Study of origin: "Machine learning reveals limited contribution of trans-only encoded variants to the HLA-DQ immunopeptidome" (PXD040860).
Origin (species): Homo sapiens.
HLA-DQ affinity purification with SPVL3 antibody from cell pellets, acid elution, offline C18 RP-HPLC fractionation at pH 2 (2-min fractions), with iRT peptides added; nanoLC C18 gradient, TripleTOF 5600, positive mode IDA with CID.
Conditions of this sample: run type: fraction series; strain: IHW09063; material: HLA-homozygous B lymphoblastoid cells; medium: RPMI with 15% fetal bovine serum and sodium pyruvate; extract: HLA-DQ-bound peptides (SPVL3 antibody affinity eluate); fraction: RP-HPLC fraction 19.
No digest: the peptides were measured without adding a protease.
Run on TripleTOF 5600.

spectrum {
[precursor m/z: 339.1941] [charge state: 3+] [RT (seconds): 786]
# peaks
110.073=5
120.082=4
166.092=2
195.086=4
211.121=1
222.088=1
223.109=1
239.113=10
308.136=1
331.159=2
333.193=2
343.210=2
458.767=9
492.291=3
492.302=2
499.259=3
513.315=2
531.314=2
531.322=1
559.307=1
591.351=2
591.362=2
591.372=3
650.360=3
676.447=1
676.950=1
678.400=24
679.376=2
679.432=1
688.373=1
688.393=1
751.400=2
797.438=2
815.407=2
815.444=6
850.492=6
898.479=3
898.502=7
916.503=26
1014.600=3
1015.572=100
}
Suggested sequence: VTHSVRIGF (prob. 99%)
Modified residues: none
Intensity explained: 77%
Bonds covered: 7 of 8
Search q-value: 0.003
Protein match: Integrin beta-7 (ITGB7, P26010)
Location: 185-193
Measured neutral mass: 1014.560 Da
Residues whose order the peaks leave open: R6-I7
Interpreted peaks: 110.073: immonium H, 120.082: immonium F, 166.092: y1, 223.109: y2, 333.193: p-H2O+++, 343.210: internal SVR, 458.767: y8++, 492.291: y4, 591.362: y5, 678.400: y6, 797.438: y7-H2O, 815.444: y7, 850.492: b8, 898.479: y8-H2O, 916.503: y8, 1015.572: p